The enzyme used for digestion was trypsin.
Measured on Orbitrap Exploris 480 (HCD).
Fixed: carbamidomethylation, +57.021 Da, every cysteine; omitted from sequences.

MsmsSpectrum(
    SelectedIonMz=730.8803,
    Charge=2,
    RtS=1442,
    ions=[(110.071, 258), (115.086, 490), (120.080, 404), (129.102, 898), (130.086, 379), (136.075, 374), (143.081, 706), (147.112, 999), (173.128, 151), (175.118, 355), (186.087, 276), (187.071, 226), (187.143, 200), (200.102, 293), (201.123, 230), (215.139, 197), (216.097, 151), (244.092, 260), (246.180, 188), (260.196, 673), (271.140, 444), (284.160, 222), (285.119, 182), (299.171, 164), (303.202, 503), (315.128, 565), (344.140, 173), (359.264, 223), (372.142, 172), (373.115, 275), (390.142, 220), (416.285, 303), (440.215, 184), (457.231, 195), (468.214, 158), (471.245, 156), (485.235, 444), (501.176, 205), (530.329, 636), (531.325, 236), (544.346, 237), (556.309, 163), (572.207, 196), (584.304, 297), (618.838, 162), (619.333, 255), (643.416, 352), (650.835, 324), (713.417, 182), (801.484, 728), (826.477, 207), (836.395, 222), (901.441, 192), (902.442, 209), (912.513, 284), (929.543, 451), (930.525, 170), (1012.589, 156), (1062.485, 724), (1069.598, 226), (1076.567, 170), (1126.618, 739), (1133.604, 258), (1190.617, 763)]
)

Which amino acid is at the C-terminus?
The residue is lysine (K).

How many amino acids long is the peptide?
15 residues long.

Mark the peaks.
mz,ion
147.11,y1
260.20,y2
359.26,y3
530.33,y5
643.42,y6
801.48,y8
929.54,y9
1076.57,y10
1133.60,y11
1190.62,y12
143.08,b2
271.14,b3
129.10,y1-H2O
130.09,y1-NH3
713.42,y7-NH3
912.51,y9-NH3
1069.60,y11-CH4SO
1126.62,y12-CH4SO
650.84,y13-H2O++
115.09,a2
390.14,int(QGGM[Oxidation])

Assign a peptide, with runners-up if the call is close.
1. AAQGGM[Oxidation]QASLGNVIK (0.99)

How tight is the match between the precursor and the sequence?
The m/z calculates to 730.8799, so the error is +0.5 ppm.

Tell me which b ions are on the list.
b2 and b3.